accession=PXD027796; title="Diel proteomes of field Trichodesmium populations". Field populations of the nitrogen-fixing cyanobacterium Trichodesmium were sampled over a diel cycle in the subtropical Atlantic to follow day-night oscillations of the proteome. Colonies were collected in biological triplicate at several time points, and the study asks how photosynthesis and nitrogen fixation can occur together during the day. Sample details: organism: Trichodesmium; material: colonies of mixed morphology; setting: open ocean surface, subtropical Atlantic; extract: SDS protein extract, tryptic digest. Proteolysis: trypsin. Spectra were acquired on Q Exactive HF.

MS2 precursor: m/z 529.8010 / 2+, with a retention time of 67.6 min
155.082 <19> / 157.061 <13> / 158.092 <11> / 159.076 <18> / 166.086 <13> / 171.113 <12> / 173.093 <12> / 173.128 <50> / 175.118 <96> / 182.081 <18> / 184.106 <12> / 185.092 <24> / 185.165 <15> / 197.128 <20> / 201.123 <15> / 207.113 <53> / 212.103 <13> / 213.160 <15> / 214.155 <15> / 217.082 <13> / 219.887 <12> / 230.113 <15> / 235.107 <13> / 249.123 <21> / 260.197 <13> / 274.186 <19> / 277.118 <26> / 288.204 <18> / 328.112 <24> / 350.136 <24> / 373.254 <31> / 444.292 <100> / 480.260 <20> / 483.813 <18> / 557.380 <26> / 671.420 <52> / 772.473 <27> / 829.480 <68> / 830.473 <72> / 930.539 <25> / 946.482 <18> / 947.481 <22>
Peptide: GATGTNLAVVR
Conf.: 99%
Lower-ranked matches: none found
PTMs: none
Formula: C44H79N15O15
Precursor error: -0.5 ppm
Bond coverage: 9 of 10
Precursor neutral mass: 1057.587 Da
Matched peaks: 155.08 is AT-H2O internal, 158.09 is y1-NH3, 159.08 is TG internal, 171.11 is AV internal, 173.09 is AT internal, 175.12 is y1, 212.10 is b3-H2O, 230.11 is b3, 274.19 is y2, 373.25 is y3, 444.29 is y4, 557.38 is y5, 671.42 is y6, 772.47 is y7, 829.48 is y8, 930.54 is y9